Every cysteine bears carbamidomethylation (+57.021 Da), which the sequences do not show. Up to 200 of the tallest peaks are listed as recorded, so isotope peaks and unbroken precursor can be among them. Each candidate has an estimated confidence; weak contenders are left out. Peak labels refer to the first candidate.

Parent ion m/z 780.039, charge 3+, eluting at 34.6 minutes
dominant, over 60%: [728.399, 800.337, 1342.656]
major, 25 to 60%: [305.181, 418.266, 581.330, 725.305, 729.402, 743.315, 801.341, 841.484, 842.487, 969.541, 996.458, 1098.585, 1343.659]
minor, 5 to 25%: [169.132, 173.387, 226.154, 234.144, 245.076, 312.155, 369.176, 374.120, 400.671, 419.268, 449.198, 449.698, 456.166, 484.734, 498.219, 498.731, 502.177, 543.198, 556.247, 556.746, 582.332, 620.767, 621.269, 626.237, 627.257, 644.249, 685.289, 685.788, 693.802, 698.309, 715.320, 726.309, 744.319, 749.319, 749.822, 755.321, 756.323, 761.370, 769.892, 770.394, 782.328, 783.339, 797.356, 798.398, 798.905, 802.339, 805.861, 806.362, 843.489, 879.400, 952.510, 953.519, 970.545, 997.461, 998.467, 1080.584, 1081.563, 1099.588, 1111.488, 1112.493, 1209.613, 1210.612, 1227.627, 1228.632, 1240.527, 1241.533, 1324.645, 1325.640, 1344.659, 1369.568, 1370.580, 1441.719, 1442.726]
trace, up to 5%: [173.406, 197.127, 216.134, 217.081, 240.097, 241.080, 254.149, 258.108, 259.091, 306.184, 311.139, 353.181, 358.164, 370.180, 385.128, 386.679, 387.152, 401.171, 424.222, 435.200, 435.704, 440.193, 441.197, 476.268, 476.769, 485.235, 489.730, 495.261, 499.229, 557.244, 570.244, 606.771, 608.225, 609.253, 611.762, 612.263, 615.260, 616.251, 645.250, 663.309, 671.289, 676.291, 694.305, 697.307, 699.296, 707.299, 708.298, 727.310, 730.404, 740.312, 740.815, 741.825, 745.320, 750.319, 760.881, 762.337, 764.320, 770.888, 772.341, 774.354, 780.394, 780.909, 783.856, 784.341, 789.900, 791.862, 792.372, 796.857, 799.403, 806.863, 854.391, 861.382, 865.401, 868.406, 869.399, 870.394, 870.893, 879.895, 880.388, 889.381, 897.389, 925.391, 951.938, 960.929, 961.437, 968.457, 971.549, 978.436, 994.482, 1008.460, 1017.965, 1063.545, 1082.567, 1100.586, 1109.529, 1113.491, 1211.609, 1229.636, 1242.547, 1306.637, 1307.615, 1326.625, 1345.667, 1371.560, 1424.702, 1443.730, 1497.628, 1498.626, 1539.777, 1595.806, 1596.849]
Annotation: y2 (234.144); y3 (305.181); y4 (418.266); y5 (581.330); y6 (728.399); y7 (841.484); y8 (969.541); y9 (1098.585); y10 (1227.627); y11 (1342.656); y12 (1441.719); y13(2+) (769.892); y14 (1595.806); y14(2+) (798.398); b3 (385.128); b4 (456.166); b5 (543.198); b6 (644.249); b7 (743.315); b8 (800.337); b8(2+) (400.671); b9 (897.389); b9(2+) (449.198); b10 (996.458); b10(2+) (498.731); b11 (1111.488); b11(2+) (556.247); b12 (1240.527); b12(2+) (620.767); b13 (1369.568); b13(2+) (685.289); b14 (1497.628); b14(2+) (749.319); b15(2+) (805.861); b16(2+) (879.400); b17(2+) (960.929); y2-H2O (216.134); y8-NH3 (952.510); y8-H2O(2+) (476.268); y9-H2O (1080.584); y9-NH3 (1081.563); y10-H2O (1209.613); y11-H2O (1324.645); y12-NH3 (1424.702); y13-H2O(2+) (760.881); b6-H2O (626.237); b7-H2O (725.305); b8-H2O (782.328); b9-H2O(2+) (440.193); b10-H2O(2+) (489.730); b12-H2O(2+) (611.762); b14-H2O(2+) (740.312); b15-H2O(2+) (796.857); b16-H2O(2+) (870.394); b18-H2O(2+) (1008.460); a6 (616.251); a7 (715.320); a8 (772.341); a9 (869.399); a10 (968.457); PV-CO internal (169.132); PV internal (197.127); DE-CO internal (217.081); EQ-H2O internal (240.097); EE-H2O internal (241.080); DE internal (245.076); VGP internal (254.149); EQ internal (258.108); EE internal (259.091); FY internal (311.139); PVD internal (312.155); GPVD internal (369.176); DEE internal (374.120); EEQ internal (387.152); LFY internal (424.222); PVDE internal (441.197); FYLA internal (495.261); DEEQ internal (502.177); PVDEE internal (570.244); y3 13C (306.184); GPVD internal 13C (370.180); b8(2+) 13C (401.171); y4 13C (419.268); b9(2+) 13C (449.698); y8-H2O(2+) 13C (476.769); b10(2+) 13C (499.229); b11(2+) 13C (556.746); b11(2+) 13C2 (557.244); y5 13C (582.332); b12-H2O(2+) 13C (612.263); b12(2+) 13C (621.269); b6 13C (645.250); b13(2+) 13C (685.788); b7-H2O 13C (726.309); b7-H2O 13C2 (727.310); y6 13C (729.402); y6 13C2 (730.404); b14-H2O(2+) 13C (740.815); b7 13C (744.319); b7 13C2 (745.320); b14(2+) 13C (749.822); b14(2+) 13C2 (750.319); y13(2+) 13C (770.394); b15-H2O(2+) 13C (797.356); y14(2+) 13C (798.905); y14(2+) 13C2 (799.403); b8 13C (801.341); b8 13C2 (802.339); b15(2+) 13C (806.362); b15(2+) 13C2 (806.863); y7 13C (842.487); y7 13C2 (843.489); b16-H2O(2+) 13C (870.893); b16(2+) 13C (879.895); y8-NH3 13C (953.519); b17(2+) 13C (961.437); y8 13C (970.545); y8 13C2 (971.549); b10 13C (997.461); b10 13C2 (998.467); y9-NH3 13C (1082.567); y9 13C (1099.588); y9 13C2 (1100.586); b11 13C (1112.493); b11 13C2 (1113.491); y10-H2O 13C (1210.612); y10-H2O 13C2 (1211.609); y10 13C (1228.632); y10 13C2 (1229.636); b12 13C (1241.533); b12 13C2 (1242.547); y11-H2O 13C (1325.640); y11 13C (1343.659); y11 13C2 (1344.659); y11 13C3 (1345.667); b13 13C (1370.580); y12 13C (1442.726); y12 13C2 (1443.730); b14 13C (1498.626)
Possible sequences:
  CSHASTVGPVDEEQLFYLASK (secure)
Mods: only the fixed ones
Elemental formula: C102H156N26O35S
Theoretical neutral mass: 2337.0947 Da
Species: Ferrimicrobium acidiphilum
Measured neutral mass: 2337.095 Da
Stretches of unproven order: C1-H3, S20-K21

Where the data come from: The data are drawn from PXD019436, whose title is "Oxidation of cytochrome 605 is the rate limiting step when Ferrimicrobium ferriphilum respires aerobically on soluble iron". The sample was obtained from Ferrimicrobium acidiphilum DSM 19497. Conditions of this sample: run type: fraction series; strain: DSM 19497; material: cells; fraction: basic reverse phase fraction 09. The enzyme used for digestion was trypsin. How were the spectra acquired? On Orbitrap Fusion, using HCD.